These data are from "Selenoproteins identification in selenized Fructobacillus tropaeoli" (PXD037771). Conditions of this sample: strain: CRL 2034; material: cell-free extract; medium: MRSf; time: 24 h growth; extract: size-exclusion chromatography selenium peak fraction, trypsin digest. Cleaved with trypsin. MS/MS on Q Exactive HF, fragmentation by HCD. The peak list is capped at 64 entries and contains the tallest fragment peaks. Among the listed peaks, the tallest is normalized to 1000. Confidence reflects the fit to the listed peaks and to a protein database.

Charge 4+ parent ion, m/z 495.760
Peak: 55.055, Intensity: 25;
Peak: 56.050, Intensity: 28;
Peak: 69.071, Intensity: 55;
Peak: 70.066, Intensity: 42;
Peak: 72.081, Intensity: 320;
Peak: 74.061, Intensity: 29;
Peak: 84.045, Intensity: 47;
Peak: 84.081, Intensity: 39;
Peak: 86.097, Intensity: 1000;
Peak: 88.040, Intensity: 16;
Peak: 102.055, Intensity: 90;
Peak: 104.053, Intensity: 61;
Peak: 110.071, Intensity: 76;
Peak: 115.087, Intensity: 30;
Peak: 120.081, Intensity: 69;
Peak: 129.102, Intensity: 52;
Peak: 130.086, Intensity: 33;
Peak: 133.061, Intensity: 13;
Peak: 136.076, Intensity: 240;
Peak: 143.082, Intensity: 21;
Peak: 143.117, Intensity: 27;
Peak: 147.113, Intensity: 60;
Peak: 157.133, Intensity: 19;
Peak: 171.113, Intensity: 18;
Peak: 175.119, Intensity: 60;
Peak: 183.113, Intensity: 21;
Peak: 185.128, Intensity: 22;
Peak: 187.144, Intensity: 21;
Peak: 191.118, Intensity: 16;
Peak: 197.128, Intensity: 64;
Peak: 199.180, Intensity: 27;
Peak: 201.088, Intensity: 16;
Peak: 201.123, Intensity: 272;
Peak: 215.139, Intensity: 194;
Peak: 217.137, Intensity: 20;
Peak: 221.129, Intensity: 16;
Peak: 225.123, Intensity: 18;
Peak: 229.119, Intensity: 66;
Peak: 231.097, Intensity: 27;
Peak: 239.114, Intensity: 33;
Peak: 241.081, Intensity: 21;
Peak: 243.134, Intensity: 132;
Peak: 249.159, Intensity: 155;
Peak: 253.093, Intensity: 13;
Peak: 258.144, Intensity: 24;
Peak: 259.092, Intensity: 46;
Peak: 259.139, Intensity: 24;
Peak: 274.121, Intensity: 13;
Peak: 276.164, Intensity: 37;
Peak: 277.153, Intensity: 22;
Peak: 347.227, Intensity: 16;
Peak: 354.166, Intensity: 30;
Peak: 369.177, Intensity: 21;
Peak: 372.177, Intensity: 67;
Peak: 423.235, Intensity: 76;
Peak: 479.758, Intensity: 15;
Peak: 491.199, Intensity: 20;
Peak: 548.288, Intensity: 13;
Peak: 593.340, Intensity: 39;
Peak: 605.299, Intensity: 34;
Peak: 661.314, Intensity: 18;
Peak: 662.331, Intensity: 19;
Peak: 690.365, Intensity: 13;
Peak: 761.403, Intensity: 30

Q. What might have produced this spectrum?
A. IEEIEAVTHHDIVAFTR, probability 99%

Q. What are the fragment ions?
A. 72.081 (imm. V); 74.061 (imm. T); 84.045 (imm. E-18); 86.097 (imm. L/I); 88.040 (imm. D); 102.055 (imm. E); 110.071 (imm. H); 120.081 (imm. F); 143.117 (int AV-28); 171.113 (int AV); 175.119 (y1); 183.113 (int VT-18); 201.088 (int EA); 201.123 (int VT); 215.139 (a2); 225.123 (b2-18); 229.119 (int DI); 231.097 (int EE-28); 239.114 (int TH); 241.081 (int EE-18); 243.134 (b2); 253.093 (int HD); 259.092 (int EE); 259.139 (y2-17); 276.164 (y2); 354.166 (b3-18); 372.177 (b3); 423.235 (y3); 479.758 (y8^2); 491.199 (int THHD); 548.288 (y9^2); 593.340 (y5)

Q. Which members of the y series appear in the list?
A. y1, y2, y3, y5, y8 and y9.

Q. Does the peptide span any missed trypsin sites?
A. No missed cleavages.

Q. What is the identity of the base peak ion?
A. The ion observed at m/z 86.097 is imm. L/I. It represents the immonium ion of leucine or isoleucine.